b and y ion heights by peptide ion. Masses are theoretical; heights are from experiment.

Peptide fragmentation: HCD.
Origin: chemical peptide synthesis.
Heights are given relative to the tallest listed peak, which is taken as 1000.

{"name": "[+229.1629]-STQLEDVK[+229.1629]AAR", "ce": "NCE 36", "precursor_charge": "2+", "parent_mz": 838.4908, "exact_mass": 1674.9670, "ms2": [[175.119, 320, "y1"], [317.202, 300, "b1"], [387.263, 90, "y5²⁺"], [418.250, 160, "b2"], [444.777, 60, "y6²⁺"], [546.308, 310, "b3"], [659.393, 160, "b4"], [680.393, 150, "y10²⁺"], [715.916, 120, "b9²⁺"], [751.435, 120, "b10²⁺"], [773.519, 1000, "y5"], [788.435, 220, "b5"], [888.546, 210, "y6"], [903.462, 760, "b6"], [1017.589, 200, "y7"], [1130.673, 160, "y8"], [1258.732, 80, "y9"], [1359.779, 130, "y10"], [1501.863, 80, "b10"]]}

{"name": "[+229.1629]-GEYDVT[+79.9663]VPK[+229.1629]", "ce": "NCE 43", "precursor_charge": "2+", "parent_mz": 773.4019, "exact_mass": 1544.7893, "ms2": [[287.192, 150, "b1"], [376.276, 330, "y1"], [416.234, 390, "b2"], [473.328, 1000, "y2"], [572.397, 60, "y3"], [579.298, 110, "b3"], [694.325, 830, "b4"], [793.393, 100, "b5"]]}

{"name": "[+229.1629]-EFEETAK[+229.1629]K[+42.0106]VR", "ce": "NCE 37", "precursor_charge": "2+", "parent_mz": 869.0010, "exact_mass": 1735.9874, "ms2": [[175.119, 640, "y1"], [274.187, 90, "y2"], [359.213, 1000, "b1"], [444.293, 140, "y3"], [487.321, 160, "y6²⁺"], [506.281, 270, "b2"], [551.843, 150, "y7²⁺"], [635.324, 390, "b3"], [647.358, 110, "b7²⁺"], [689.898, 270, "y9²⁺"], [732.411, 360, "b8²⁺"], [764.366, 240, "b4"], [781.945, 240, "b9²⁺"], [801.551, 120, "y4"], [865.414, 80, "b5"], [872.588, 180, "y5"], [936.451, 140, "b6"], [973.636, 300, "y6"], [1102.678, 310, "y7"], [1231.721, 200, "y8"], [1378.789, 430, "y9"]]}

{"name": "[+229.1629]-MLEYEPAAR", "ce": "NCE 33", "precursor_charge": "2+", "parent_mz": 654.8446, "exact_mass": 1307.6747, "ms2": [[175.119, 410, "y1"], [246.156, 20, "y2"], [361.211, 320, "b1"], [414.246, 920, "y4"], [474.295, 190, "b2"], [543.289, 50, "y5"], [603.337, 450, "b3"], [706.352, 240, "y6"], [766.401, 320, "b4"], [835.394, 200, "y7"], [895.443, 1000, "b5"], [948.479, 350, "y8"], [992.496, 40, "b6"], [1063.533, 180, "b7"], [1134.570, 160, "b8"]]}

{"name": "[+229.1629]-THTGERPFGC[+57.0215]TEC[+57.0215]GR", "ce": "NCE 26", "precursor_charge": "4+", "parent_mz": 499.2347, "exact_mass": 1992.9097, "ms2": [[175.119, 60, "y1"], [232.140, 100, "y2"], [234.642, 330, "b2²⁺"], [285.166, 310, "b3²⁺"], [311.634, 90, "y5²⁺"], [313.677, 50, "b4²⁺"], [331.218, 80, "b1"], [391.650, 40, "y6²⁺"], [392.171, 490, "y3"], [404.882, 90, "b9³⁺"], [456.248, 40, "b6²⁺"], [458.226, 140, "b10³⁺"], [468.277, 450, "b2"], [491.908, 90, "b11³⁺"], [509.554, 150, "y13³⁺"], [521.214, 420, "y4"], [534.923, 70, "b12³⁺"], [606.820, 160, "b9²⁺"], [620.271, 60, "y10²⁺"], [622.261, 390, "y5"], [684.793, 130, "y11²⁺"], [686.835, 290, "b10²⁺"], [713.304, 1000, "y12²⁺"], [737.359, 140, "b11²⁺"], [763.827, 620, "y13²⁺"], [782.292, 40, "y6"], [801.880, 100, "b12²⁺"]]}

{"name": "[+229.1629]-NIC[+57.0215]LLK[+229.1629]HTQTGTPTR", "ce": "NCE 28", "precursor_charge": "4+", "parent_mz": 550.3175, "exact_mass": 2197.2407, "ms2": [[175.119, 500, "y1"], [373.219, 143, "y3"], [431.225, 71, "y8²⁺"], [446.609, 500, "b7³⁺"], [457.297, 143, "b2"], [480.292, 786, "b8³⁺"], [490.286, 143, "y11³⁺"], [499.754, 214, "y9²⁺"], [522.978, 643, "b9³⁺"], [531.289, 357, "y5"], [556.660, 286, "b10³⁺"], [575.668, 143, "b11³⁺"], [600.881, 1000, "b6²⁺"], [609.350, 143, "b12³⁺"], [617.328, 143, "b3"], [632.336, 714, "y6"], [669.410, 571, "b7²⁺"], [678.383, 214, "y10²⁺"], [730.412, 71, "b4"], [734.925, 71, "y11²⁺"], [760.395, 357, "y7"], [861.442, 214, "y8"]]}